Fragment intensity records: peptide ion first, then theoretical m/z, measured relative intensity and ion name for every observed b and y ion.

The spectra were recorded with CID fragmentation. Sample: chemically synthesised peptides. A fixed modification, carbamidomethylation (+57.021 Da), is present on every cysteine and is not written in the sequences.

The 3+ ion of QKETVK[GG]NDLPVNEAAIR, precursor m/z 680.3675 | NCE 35
mz 244.129 intens 10 "b4^2+"
mz 288.203 intens 20 "y2"
mz 359.240 intens 30 "y3"
mz 386.203 intens 10 "b3"
mz 414.732 intens 20 "b6^2+"
mz 430.277 intens 130 "y4"
mz 435.246 intens 490 "y8^2+"
mz 471.754 intens 20 "b7^2+"
mz 487.251 intens 10 "b4"
mz 491.788 intens 170 "y9^2+"
mz 529.267 intens 30 "b8^2+"
mz 549.301 intens 20 "y10^2+"
mz 559.320 intens 110 "y5"
mz 585.809 intens 310 "b9^2+"
mz 586.320 intens 220 "b5"
mz 606.323 intens 50 "y11^2+"
mz 634.336 intens 20 "b10^2+"
mz 673.363 intens 180 "y6"
mz 683.870 intens 20 "b11^2+"
mz 727.392 intens 140 "y12^2+"
mz 740.891 intens 10 "b12^2+"
mz 772.431 intens 80 "y7"
mz 776.926 intens 40 "y13^2+"
mz 805.413 intens 20 "b13^2+"
mz 827.450 intens 40 "y14^2+"
mz 828.457 intens 20 "b6"
mz 869.484 intens 999 "y8"
mz 876.450 intens 20 "b15^2+"
mz 891.971 intens 90 "y15^2+"
mz 932.992 intens 50 "b16^2+"
mz 956.018 intens 10 "y16^2+"
mz 982.568 intens 90 "y9"
mz 1057.527 intens 10 "b8"
mz 1097.595 intens 20 "y10"
mz 1170.611 intens 50 "b9"
mz 1211.638 intens 10 "y11"

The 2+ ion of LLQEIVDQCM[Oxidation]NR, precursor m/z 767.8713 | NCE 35
mz 289.162 intens 30 "y2"
mz 355.234 intens 60 "b3"
mz 436.197 intens 80 "y3"
mz 469.695 intens 40 "y7^2+"
mz 484.277 intens 160 "b4"
mz 526.237 intens 10 "y8^2+"
mz 596.228 intens 360 "y4"
mz 597.361 intens 400 "b5"
mz 654.787 intens 230 "y10^2+"
mz 696.429 intens 450 "b6"
mz 711.329 intens 20 "y11^2+"
mz 724.286 intens 260 "y5"
mz 811.456 intens 160 "b7"
mz 839.313 intens 999 "y6"
mz 938.382 intens 719 "y7"
mz 939.515 intens 450 "b8"
mz 1051.466 intens 200 "y8"
mz 1099.545 intens 70 "b9"
mz 1180.509 intens 130 "y9"
mz 1246.581 intens 50 "b10"
mz 1308.567 intens 20 "y10"
mz 1360.624 intens 30 "b11"

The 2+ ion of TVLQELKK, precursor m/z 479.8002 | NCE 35
mz 147.113 intens 40 "y1"
mz 201.123 intens 270 "b2"
mz 275.208 intens 40 "y2"
mz 314.207 intens 50 "b3"
mz 379.742 intens 490 "y6^2+"
mz 388.292 intens 60 "y3"
mz 429.276 intens 120 "y7^2+"
mz 442.266 intens 20 "b4"
mz 517.334 intens 100 "y4"
mz 571.309 intens 40 "b5"
mz 645.393 intens 220 "y5"
mz 684.393 intens 50 "b6"
mz 758.477 intens 999 "y6"
mz 812.488 intens 20 "b7"

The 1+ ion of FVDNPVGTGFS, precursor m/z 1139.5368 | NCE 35
mz 468.209 intens 43 "y5"
mz 476.214 intens 54 "b4"
mz 567.277 intens 54 "y6"
mz 573.267 intens 87 "b5"
mz 664.330 intens 815 "y7"
mz 672.335 intens 543 "b6"
mz 729.357 intens 195 "b7"
mz 778.373 intens 185 "y8"
mz 830.404 intens 597 "b8"
mz 887.426 intens 250 "b9"
mz 893.400 intens 43 "y9"
mz 1034.494 intens 999 "b10"

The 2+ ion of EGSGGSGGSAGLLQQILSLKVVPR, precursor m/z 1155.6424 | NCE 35
mz 371.240 intens 220 "y3"
mz 470.309 intens 310 "y4"
mz 475.178 intens 20 "b6"
mz 589.221 intens 30 "b8"
mz 598.404 intens 599 "y5"
mz 676.253 intens 30 "b9"
mz 697.448 intens 50 "y12^2+"
mz 711.488 intens 320 "y6"
mz 747.290 intens 50 "b10"
mz 753.990 intens 30 "y13^2+"
mz 782.501 intens 100 "y14^2+"
mz 798.520 intens 929 "y7"
mz 804.312 intens 50 "b11"
mz 818.019 intens 60 "y15^2+"
mz 861.535 intens 90 "y16^2+"
mz 890.046 intens 170 "y17^2+"
mz 911.604 intens 899 "y8"
mz 917.396 intens 100 "b12"
mz 918.557 intens 150 "y18^2+"
mz 962.073 intens 120 "y19^2+"
mz 970.526 intens 30 "b21^2+"
mz 990.584 intens 140 "y20^2+"
mz 1019.094 intens 270 "y21^2+"
mz 1020.060 intens 110 "b22^2+"
mz 1024.688 intens 539 "y9"
mz 1030.480 intens 140 "b13"
mz 1062.610 intens 290 "y22^2+"
mz 1068.587 intens 30 "b23^2+"
mz 1091.121 intens 699 "y23^2+"
mz 1158.539 intens 30 "b14"
mz 1280.805 intens 989 "y11"
mz 1286.597 intens 70 "b15"
mz 1393.889 intens 999 "y12"
mz 1399.681 intens 150 "b16"
mz 1506.973 intens 310 "y13"
mz 1512.765 intens 140 "b17"
mz 1563.995 intens 779 "y14"
mz 1599.797 intens 50 "b18"
mz 1635.032 intens 350 "y15"
mz 1712.881 intens 130 "b19"
mz 1722.064 intens 120 "y16"
mz 1779.085 intens 60 "y17"
mz 1836.107 intens 80 "y18"
mz 1840.976 intens 50 "b20"
mz 1923.139 intens 110 "y19"
mz 1940.045 intens 519 "b21"
mz 1980.160 intens 10 "y20"

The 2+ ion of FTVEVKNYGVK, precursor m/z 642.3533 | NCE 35
mz 246.181 intens 43 "y2"
mz 249.123 intens 119 "b2"
mz 303.203 intens 65 "y3"
mz 348.192 intens 33 "b3"
mz 354.706 intens 33 "y6^2+"
mz 404.240 intens 141 "y7^2+"
mz 466.266 intens 119 "y4"
mz 468.761 intens 109 "y8^2+"
mz 477.234 intens 217 "b4"
mz 491.256 intens 65 "b8^2+"
mz 518.295 intens 999 "y9^2+"
mz 519.766 intens 76 "b9^2+"
mz 569.301 intens 760 "b10^2+"
mz 576.303 intens 206 "b5"
mz 580.309 intens 695 "y5"
mz 704.398 intens 54 "b6"
mz 708.404 intens 825 "y6"
mz 807.472 intens 803 "y7"
mz 818.441 intens 65 "b7"
mz 936.515 intens 727 "y8"
mz 981.504 intens 65 "b8"
mz 1035.583 intens 510 "y9"
mz 1038.526 intens 141 "b9"
mz 1136.631 intens 206 "y10"
mz 1137.594 intens 315 "b10"

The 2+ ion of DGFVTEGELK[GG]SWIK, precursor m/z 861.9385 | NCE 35
mz 260.197 intens 40 "y2"
mz 320.124 intens 270 "b3"
mz 419.193 intens 110 "b4"
mz 446.276 intens 120 "y3"
mz 520.240 intens 60 "b5"
mz 533.308 intens 719 "y4"
mz 537.801 intens 20 "y8^2+"
mz 602.322 intens 50 "y9^2+"
mz 649.283 intens 90 "b6"
mz 652.846 intens 240 "y10^2+"
mz 702.380 intens 400 "y11^2+"
mz 706.304 intens 40 "b7"
mz 732.344 intens 10 "b12^2+"
mz 775.446 intens 609 "y5"
mz 775.914 intens 200 "y12^2+"
mz 788.886 intens 30 "b13^2+"
mz 804.425 intens 170 "y13^2+"
mz 835.347 intens 170 "b8"
mz 888.530 intens 360 "y6"
mz 948.431 intens 190 "b9"
mz 1017.573 intens 190 "y7"
mz 1074.594 intens 999 "y8"
mz 1190.569 intens 320 "b10"
mz 1203.637 intens 440 "y9"
mz 1277.601 intens 80 "b11"
mz 1304.684 intens 869 "y10"
mz 1403.753 intens 80 "y11"
mz 1463.680 intens 70 "b12"
mz 1576.764 intens 140 "b13"

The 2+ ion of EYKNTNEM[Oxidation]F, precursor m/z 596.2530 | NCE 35
mz 293.113 intens 83 "b2"
mz 313.122 intens 833 "y2"
mz 421.208 intens 83 "b3"
mz 442.164 intens 638 "y3"
mz 450.200 intens 278 "y7^2+"
mz 513.714 intens 583 "b8^2+"
mz 531.732 intens 55 "y8^2+"
mz 535.251 intens 55 "b4"
mz 556.207 intens 971 "y4"
mz 636.299 intens 139 "b5"
mz 657.255 intens 278 "y5"
mz 750.342 intens 194 "b6"
mz 771.298 intens 999 "y6"
mz 879.384 intens 222 "b7"
mz 899.393 intens 416 "y7"
mz 1026.420 intens 83 "b8"

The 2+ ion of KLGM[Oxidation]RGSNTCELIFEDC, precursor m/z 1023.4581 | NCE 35
mz 294.075 intens 17 "y2"
mz 570.186 intens 150 "y4"
mz 659.366 intens 33 "b6"
mz 682.326 intens 100 "b12^2+"
mz 683.271 intens 67 "y5"
mz 738.869 intens 250 "b13^2+"
mz 746.398 intens 33 "b7"
mz 796.355 intens 67 "y6"
mz 812.403 intens 133 "b14^2+"
mz 860.441 intens 33 "b8"
mz 876.924 intens 233 "b15^2+"
mz 902.869 intens 416 "y15^2+"
mz 925.397 intens 150 "y7"
mz 934.438 intens 999 "b16^2+"
mz 959.411 intens 100 "y16^2+"
mz 961.488 intens 33 "b9"
mz 1085.428 intens 17 "y8"
mz 1121.519 intens 17 "b10"
mz 1186.475 intens 67 "y9"
mz 1250.562 intens 67 "b11"
mz 1300.518 intens 33 "y10"
mz 1363.646 intens 117 "b12"
mz 1387.550 intens 33 "y11"
mz 1476.730 intens 300 "b13"
mz 1623.798 intens 33 "b14"

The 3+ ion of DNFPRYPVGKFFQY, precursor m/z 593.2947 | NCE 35
mz 182.081 intens 70 "y1"
mz 230.077 intens 170 "b2"
mz 310.140 intens 10 "y2"
mz 377.146 intens 130 "b3"
mz 397.185 intens 10 "b6^2+"
mz 445.711 intens 60 "b7^2+"
mz 457.208 intens 10 "y3"
mz 493.261 intens 50 "y8^2+"
mz 495.246 intens 120 "b8^2+"
mz 574.792 intens 20 "y9^2+"
mz 630.299 intens 20 "b5"
mz 652.843 intens 30 "y10^2+"
mz 661.338 intens 30 "b11^2+"
mz 701.369 intens 759 "y11^2+"
mz 734.872 intens 50 "b12^2+"
mz 774.904 intens 679 "y12^2+"
mz 789.393 intens 270 "y6"
mz 793.363 intens 90 "b6"
mz 798.902 intens 999 "b13^2+"
mz 888.461 intens 30 "y7"
mz 985.514 intens 20 "y8"
mz 989.484 intens 30 "b8"

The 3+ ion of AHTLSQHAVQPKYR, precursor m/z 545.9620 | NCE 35
mz 209.103 intens 174 "b2"
mz 282.169 intens 14 "y4^2+"
mz 310.151 intens 43 "b3"
mz 388.196 intens 43 "b7^2+"
mz 395.732 intens 14 "y6^2+"
mz 423.235 intens 58 "b4"
mz 431.251 intens 43 "y7^2+"
mz 473.249 intens 43 "b9^2+"
mz 499.780 intens 43 "y8^2+"
mz 510.267 intens 43 "b5"
mz 537.278 intens 174 "b10^2+"
mz 563.330 intens 130 "y4"
mz 607.325 intens 72 "y10^2+"
mz 638.326 intens 14 "b6"
mz 663.867 intens 376 "y11^2+"
mz 691.389 intens 87 "y5"
mz 714.391 intens 999 "y12^2+"
mz 790.457 intens 87 "y6"
mz 861.494 intens 29 "y7"